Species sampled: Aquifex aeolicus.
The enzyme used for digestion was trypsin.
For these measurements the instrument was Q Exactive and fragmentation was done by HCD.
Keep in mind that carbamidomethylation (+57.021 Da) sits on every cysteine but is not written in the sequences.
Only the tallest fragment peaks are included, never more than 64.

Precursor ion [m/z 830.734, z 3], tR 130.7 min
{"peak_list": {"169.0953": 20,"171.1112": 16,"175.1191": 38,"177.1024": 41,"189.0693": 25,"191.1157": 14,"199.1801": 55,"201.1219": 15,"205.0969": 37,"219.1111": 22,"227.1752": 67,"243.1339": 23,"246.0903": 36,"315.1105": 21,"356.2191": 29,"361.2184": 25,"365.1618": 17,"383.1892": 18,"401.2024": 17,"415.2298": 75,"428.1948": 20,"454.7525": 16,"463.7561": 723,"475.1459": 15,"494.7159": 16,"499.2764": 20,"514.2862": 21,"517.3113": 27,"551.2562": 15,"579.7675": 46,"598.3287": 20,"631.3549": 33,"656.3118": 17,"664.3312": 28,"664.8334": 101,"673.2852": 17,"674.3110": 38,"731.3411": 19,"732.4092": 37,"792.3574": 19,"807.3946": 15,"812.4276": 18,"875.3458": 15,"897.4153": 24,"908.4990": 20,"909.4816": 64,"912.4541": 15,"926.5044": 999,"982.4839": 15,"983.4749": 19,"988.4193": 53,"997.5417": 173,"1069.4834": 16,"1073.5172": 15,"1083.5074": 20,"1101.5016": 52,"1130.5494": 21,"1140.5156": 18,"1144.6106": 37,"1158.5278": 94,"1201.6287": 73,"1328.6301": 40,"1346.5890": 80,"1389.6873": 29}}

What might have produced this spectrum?
ILESACGPCIGMGFAPPTNGVSVR - almost certain

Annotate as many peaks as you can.
internal AP: 169.10
internal IG: 171.11
y1: 175.12
internal GF-28: 177.10
internal GM: 189.07
internal FA-28: 191.12
a2: 199.18
internal GF: 205.10
internal FA: 219.11
b2: 227.18
internal LE: 243.13
internal GMG: 246.09
internal CGP: 315.11
b3: 356.22
y3: 361.22
internal LESA: 401.20
y8^2: 415.23
internal GPCI: 428.19
y9-18^2: 454.75
y9^2: 463.76
internal CGPC: 475.15
y10^2: 499.28
b5: 514.29
y5: 517.31
y6: 631.35
b6-18: 656.31
b6: 674.31
b7: 731.34
y7: 732.41
y8-17: 812.43
y9-18: 908.50
y9-17: 909.48
y9: 926.50
b9: 988.42
y10: 997.54
a10: 1073.52
b10-18: 1083.51
b10: 1101.50
b11-18: 1140.52
y11: 1144.61
b11: 1158.53
y12: 1201.63
b13: 1346.59
y14: 1389.69

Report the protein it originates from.
Aconitate hydratase A (aco, O67656), residues 353 to 376.

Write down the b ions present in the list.
b2, b3, b5, b6, b7, b9, b10, b11 and b13.